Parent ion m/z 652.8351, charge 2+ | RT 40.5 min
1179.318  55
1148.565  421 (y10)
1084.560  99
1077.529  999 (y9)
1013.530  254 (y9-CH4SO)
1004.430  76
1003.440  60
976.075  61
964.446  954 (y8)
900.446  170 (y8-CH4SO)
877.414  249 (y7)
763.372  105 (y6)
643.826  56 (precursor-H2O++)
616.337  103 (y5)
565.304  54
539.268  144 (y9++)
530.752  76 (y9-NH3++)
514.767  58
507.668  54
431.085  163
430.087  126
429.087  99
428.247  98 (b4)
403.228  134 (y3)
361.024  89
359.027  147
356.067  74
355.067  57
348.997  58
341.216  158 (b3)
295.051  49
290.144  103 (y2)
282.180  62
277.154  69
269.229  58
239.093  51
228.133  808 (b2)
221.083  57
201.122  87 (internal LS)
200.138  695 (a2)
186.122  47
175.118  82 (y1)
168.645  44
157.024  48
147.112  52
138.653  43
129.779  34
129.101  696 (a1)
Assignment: (+57.02)-VALSNM(+15.99)NVIDR
Assignment confidence: 80%
Observed mass: 1303.656 Da

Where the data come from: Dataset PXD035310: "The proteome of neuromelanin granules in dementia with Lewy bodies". The analysed material came from Homo sapiens. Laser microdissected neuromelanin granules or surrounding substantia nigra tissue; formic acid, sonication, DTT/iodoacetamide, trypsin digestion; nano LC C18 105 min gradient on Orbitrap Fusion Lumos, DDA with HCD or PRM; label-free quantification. Proteins were cut into peptides with trypsin. Spectra were recorded on Orbitrap Fusion Lumos using HCD fragmentation.